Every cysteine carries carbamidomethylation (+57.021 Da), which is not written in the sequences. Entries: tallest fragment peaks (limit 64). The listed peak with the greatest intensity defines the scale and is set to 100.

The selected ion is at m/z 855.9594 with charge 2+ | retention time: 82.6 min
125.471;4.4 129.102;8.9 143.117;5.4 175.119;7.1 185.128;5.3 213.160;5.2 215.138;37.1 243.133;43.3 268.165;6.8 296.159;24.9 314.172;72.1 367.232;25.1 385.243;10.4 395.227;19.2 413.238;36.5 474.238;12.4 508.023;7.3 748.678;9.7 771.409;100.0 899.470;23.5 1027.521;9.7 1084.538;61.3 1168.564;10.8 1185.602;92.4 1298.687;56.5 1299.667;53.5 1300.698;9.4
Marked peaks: [(175.119, "y1"), (474.238, "y4"), (771.409, "y7"), (899.470, "y8"), (1027.521, "y9"), (1084.538, "y10"), (1185.602, "y11"), (1298.687, "y12"), (243.133, "b2"), (314.172, "b3"), (413.238, "b4"), (1168.564, "y11-NH3"), (296.159, "b3-H2O"), (395.227, "b4-H2O"), (215.138, "a2"), (385.243, "a4"), (185.128, "int. LA"), (213.160, "int. VI")]
Sequences that fit:
1) ELAVITGQQPTVNNAR: 99%
Modified residues: none | Formula: C72H123N23O25 | Calculated monoisotopic mass: 1709.9060 Da | Backbone bonds with an ion: 10 of 15 | Observed mass: 1709.904 Da

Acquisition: Peptides were generated by digestion with trypsin. Acquired on Orbitrap Fusion.